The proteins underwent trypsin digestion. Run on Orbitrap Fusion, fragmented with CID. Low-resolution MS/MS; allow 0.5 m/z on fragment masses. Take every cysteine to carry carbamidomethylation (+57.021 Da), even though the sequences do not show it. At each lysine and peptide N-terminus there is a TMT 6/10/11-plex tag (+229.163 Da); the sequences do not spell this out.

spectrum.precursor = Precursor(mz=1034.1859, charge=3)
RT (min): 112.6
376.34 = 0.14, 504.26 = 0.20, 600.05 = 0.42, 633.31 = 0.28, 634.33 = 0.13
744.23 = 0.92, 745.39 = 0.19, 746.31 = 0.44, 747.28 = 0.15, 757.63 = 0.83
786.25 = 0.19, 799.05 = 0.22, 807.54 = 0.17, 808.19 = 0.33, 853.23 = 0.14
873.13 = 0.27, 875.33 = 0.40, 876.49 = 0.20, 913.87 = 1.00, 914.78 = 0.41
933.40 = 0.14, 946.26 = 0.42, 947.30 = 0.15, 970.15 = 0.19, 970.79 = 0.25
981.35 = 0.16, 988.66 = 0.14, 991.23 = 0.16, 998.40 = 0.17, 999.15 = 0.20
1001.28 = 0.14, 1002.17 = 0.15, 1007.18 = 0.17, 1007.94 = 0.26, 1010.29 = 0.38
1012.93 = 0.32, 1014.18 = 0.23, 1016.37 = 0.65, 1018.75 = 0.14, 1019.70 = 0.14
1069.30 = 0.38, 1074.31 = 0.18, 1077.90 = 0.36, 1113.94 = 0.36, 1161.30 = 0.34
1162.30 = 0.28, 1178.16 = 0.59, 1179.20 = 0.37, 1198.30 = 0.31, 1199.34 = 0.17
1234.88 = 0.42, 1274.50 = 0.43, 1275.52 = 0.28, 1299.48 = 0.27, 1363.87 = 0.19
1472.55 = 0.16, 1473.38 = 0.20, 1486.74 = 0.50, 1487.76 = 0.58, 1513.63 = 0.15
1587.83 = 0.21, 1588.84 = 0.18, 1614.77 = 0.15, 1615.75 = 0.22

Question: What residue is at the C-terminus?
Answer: Lysine, written K.

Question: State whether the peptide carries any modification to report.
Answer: No, none to report.

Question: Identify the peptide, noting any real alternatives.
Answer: RDQDEPVEWETPDLSQAEIEQK - almost certain

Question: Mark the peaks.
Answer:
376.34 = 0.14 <y(1)+>, 504.26 = 0.20 <y(2)+>, 600.05 = 0.42 <b(8)++>, 633.31 = 0.28 <y(3)+>, 634.33 = 0.13 <y(3)+ isotope>
744.23 = 0.92 <b(4)+>, 745.39 = 0.19 <b(4)+ isotope>, 746.31 = 0.44 <y(4)+>, 747.28 = 0.15 <y(4)+ isotope>, 757.63 = 0.83 <b(10)++>
786.25 = 0.19 <?>, 799.05 = 0.22 <?>, 807.54 = 0.17 <?>, 808.19 = 0.33 <b(11)++>, 853.23 = 0.14 <?>
873.13 = 0.27 <b(5)+>, 875.33 = 0.40 <y(5)+>, 876.49 = 0.20 <y(5)+ isotope>, 913.87 = 1.00 <b(13)++>, 914.78 = 0.41 <?>
933.40 = 0.14 <?>, 946.26 = 0.42 <y(6)+>, 947.30 = 0.15 <y(6)+ isotope>, 970.15 = 0.19 <?>, 970.79 = 0.25 <b(14)++>
981.35 = 0.16 <?>, 988.66 = 0.14 <?>, 991.23 = 0.16 <?>, 998.40 = 0.17 <?>, 999.15 = 0.20 <?>
1001.28 = 0.14 <?>, 1002.17 = 0.15 <?>, 1007.18 = 0.17 <?>, 1007.94 = 0.26 <?>, 1010.29 = 0.38 <?>
1012.93 = 0.32 <?>, 1014.18 = 0.23 <?>, 1016.37 = 0.65 <y(15)++>, 1018.75 = 0.14 <?>, 1019.70 = 0.14 <?>
1069.30 = 0.38 <b(7)+>, 1074.31 = 0.18 <y(7)+>, 1077.90 = 0.36 <b(16)++>, 1113.94 = 0.36 <?>, 1161.30 = 0.34 <y(8)+>
1162.30 = 0.28 <y(8)+ isotope>, 1178.16 = 0.59 <b(18)++>, 1179.20 = 0.37 <?>, 1198.30 = 0.31 <b(8)+>, 1199.34 = 0.17 <b(8)+ isotope>
1234.88 = 0.42 <b(19)++>, 1274.50 = 0.43 <y(9)+>, 1275.52 = 0.28 <y(9)+ isotope>, 1299.48 = 0.27 <b(20)++>, 1363.87 = 0.19 <?>
1472.55 = 0.16 <?>, 1473.38 = 0.20 <?>, 1486.74 = 0.50 <y(11)+>, 1487.76 = 0.58 <?>, 1513.63 = 0.15 <b(10)+>
1587.83 = 0.21 <y(12)+>, 1588.84 = 0.18 <y(12)+ isotope>, 1614.77 = 0.15 <b(11)+>, 1615.75 = 0.22 <?>

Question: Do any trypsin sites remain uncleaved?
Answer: Missed cleavage count: 1; located after R1.

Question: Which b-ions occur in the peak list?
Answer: b4, b5, b7, b8, b10, b11, b13, b14, b16, b18, b19 and b20.